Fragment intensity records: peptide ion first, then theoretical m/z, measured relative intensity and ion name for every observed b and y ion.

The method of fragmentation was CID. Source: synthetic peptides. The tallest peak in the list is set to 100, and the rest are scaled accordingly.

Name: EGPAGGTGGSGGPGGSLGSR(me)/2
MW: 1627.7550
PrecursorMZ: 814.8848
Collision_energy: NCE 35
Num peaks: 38
276.167 4 y2
333.188 20 y3
355.161 2 b4
412.183 2 b5
446.272 13 y4
469.204 3 b6
501.752 1 y12^2
530.263 2 y13^2
533.304 16 y5
570.252 4 b7
580.786 4 y14^2
590.326 20 y6
609.297 17 y15^2
627.273 2 b8
637.808 37 y16^2
647.347 6 y7
684.295 5 b9
721.853 100 y18^2
744.400 76 y8
750.363 10 y19^2
771.327 8 b10
801.421 41 y9
828.348 1 b11
858.443 72 y10
885.370 7 b12
945.475 38 y11
1002.496 43 y12
1039.444 2 b14
1059.518 76 y13
1096.465 2 b15
1160.565 26 y14
1183.497 2 b16
1217.587 28 y15
1274.608 38 y16
1296.582 5 b17
1345.646 4 y17
1353.603 3 b18
1440.635 2 b19

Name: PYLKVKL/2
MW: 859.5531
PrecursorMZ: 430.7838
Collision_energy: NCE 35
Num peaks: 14
132.102 3 y1
260.197 9 y2
261.123 37 b2
300.726 1 y5^2
359.265 9 y3
365.237 100 b6^2
374.207 34 b3
382.257 6 y6^2
487.360 17 y4
502.302 6 b4
600.444 85 y5
601.371 34 b5
729.466 8 b6
763.508 25 y6

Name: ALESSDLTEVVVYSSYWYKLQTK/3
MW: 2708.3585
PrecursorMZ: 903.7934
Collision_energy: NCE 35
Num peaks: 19
314.171 2 b3
401.203 3 b4
603.262 2 b6
652.338 2 y10^2
716.346 2 b7
733.869 2 y11^2
780.461 1 y6
783.404 5 y12^2
817.394 2 b8
832.938 8 y13^2
882.472 12 y14^2
946.993 17 y15^2
997.517 41 y16^2
1045.505 2 b10
1054.059 17 y17^2
1111.573 34 y18^2
1155.089 32 y19^2
1198.605 87 y20^2
1263.126 100 y21^2

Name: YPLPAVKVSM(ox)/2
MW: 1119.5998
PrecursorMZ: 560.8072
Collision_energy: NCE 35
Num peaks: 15
253.085 2 y2
261.123 18 b2
374.207 45 b3
430.749 23 y8^2
479.276 6 y9^2
480.249 6 y4
542.297 2 b5
579.317 3 y5
641.366 2 b6
650.354 5 y6
747.407 100 y7
769.461 1 b7
860.491 13 y8
868.529 2 b8
955.561 2 b9

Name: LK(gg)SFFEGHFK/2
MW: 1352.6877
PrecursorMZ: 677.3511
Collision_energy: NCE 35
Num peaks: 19
294.181 6 y2
356.229 14 b2
431.240 3 y3
443.261 8 b3
462.235 1 b7^2
488.262 14 y4
530.764 6 b8^2
590.330 9 b4
604.298 9 b9^2
617.304 12 y5
620.809 41 y9^2
737.398 6 b5
764.373 14 y6
866.441 8 b6
911.441 20 y7
923.462 3 b7
998.473 100 y8
1060.521 9 b8
1207.589 6 b9

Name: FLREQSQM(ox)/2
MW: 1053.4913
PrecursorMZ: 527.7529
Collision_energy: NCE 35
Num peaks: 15
166.053 29 y1
261.160 13 b2
294.112 13 y2
381.144 47 y3
417.261 32 b3
445.230 19 b7^2
454.219 5 y7^2
509.202 24 y4
546.303 13 b4
638.245 13 y5
674.362 84 b5
761.394 39 b6
794.346 47 y6
889.453 100 b7
907.430 3 y7

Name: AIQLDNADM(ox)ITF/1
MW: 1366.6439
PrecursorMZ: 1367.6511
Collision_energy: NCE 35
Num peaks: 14
527.253 2 y4
541.298 2 b5
642.280 2 y5
655.341 3 b6
713.317 2 y6
726.378 9 b7
827.360 7 y7
841.405 10 b8
942.387 5 y8
988.440 24 b9
1055.471 14 y9
1101.525 100 b10
1183.530 14 y10
1202.572 61 b11

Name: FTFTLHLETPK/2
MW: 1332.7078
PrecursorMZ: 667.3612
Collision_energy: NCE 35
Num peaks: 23
244.166 16 y2
249.123 11 b2
345.213 26 y3
362.703 3 y6^2
396.192 1 b3
419.245 5 y7^2
469.769 7 y8^2
474.256 14 y4
497.239 8 b4
543.303 100 y9^2
587.340 30 y5
594.308 31 b10^2
610.324 7 b5
724.399 91 y6
747.382 18 b6
837.483 43 y7
860.466 17 b7
938.531 47 y8
989.509 42 b8
1085.599 43 y9
1090.557 36 b9
1186.647 3 y10
1187.609 3 b10

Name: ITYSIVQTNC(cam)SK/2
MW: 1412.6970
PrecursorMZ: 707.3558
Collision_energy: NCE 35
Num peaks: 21
215.139 1 b2
234.145 2 y2
378.202 1 b3
394.175 7 y3
465.234 7 b4
508.218 21 y4
578.318 15 b5
600.290 38 y10^2
609.266 34 y5
650.814 6 y11^2
677.387 16 b6
737.325 50 y6
805.445 12 b7
836.393 100 y7
906.493 8 b8
949.477 15 y8
1020.536 4 b9
1036.509 18 y9
1180.567 5 b10
1199.573 14 y10
1267.599 3 b11

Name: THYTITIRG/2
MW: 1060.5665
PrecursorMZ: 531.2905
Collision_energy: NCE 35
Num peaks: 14
239.114 35 b2
345.224 2 y3
402.177 20 b3
412.237 7 y7^2
446.272 11 y4
480.767 19 y8^2
493.775 13 b8^2
503.225 5 b4
559.356 9 y5
616.309 3 b5
660.404 35 y6
717.357 2 b6
823.467 100 y7
830.441 1 b7

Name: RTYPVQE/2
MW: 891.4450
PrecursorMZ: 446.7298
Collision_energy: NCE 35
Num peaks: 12
148.060 23 y1
258.156 16 b2
259.640 6 b4^2
276.119 36 y2
309.174 12 b5^2
373.203 59 b6^2
375.187 9 y3
421.219 18 b3
472.240 14 y4
617.341 100 b5
635.304 3 y5
745.399 77 b6

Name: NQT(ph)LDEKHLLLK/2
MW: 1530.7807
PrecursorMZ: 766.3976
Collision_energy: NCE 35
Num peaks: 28
243.109 4 b2
260.197 6 y2
373.281 8 y3
376.263 1 y6^2
424.123 7 b3
440.784 2 y7^2
486.365 6 y4
523.719 3 b8^2
537.207 2 b4
554.840 5 y9^2
580.261 2 b9^2
623.424 17 y5
636.803 10 b10^2
645.347 7 y10^2
652.234 10 b5
693.345 28 b11^2
709.376 100 y11^2
751.519 12 y6
781.276 3 b6
880.561 14 y7
909.371 2 b7
995.588 18 y8
1046.430 2 b8
1108.672 18 y9
1159.514 3 b9
1272.598 5 b10
1289.687 2 y10
1385.682 2 b11